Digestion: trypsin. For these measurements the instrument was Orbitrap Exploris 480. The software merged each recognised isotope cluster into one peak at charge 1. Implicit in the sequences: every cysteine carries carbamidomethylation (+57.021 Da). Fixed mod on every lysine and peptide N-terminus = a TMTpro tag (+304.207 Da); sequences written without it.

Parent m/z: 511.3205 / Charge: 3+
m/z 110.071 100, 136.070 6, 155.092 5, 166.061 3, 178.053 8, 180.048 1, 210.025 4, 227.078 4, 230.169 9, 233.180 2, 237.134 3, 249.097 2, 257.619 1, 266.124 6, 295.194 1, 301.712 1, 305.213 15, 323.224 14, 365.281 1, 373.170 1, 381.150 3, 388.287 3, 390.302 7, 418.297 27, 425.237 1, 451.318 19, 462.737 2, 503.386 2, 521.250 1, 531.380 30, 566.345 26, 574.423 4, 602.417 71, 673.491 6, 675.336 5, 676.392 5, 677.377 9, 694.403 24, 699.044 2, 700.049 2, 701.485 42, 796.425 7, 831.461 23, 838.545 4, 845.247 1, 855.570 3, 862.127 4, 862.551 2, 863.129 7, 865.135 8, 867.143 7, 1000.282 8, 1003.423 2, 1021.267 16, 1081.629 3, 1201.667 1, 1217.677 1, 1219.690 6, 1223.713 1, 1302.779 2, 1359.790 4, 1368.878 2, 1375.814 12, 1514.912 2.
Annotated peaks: 110.071 is imm(H), 237.134 is internal VH, 266.124 is internal HQ, 305.213 is whole tag, 381.150 is internal HQD, 390.302 is a(1), 418.297 is b(1), 451.318 is y(1), 503.386 is a(2), 531.380 is b(2), 566.345 is y(2), 574.423 is a(3), 602.417 is b(3), 673.491 is a(4), 676.392 is y(3)-H2O, 677.377 is y(3)-NH3, 694.403 is y(3), 701.485 is b(4), 831.461 is y(4), 838.545 is b(5), 1081.629 is b(7)
Assignment: LIAVHQDK
Match probability: 0.99
Bond coverage: 7 of 7 | Observed mass: 1530.940 Da | Specificity: one end was not made by the enzyme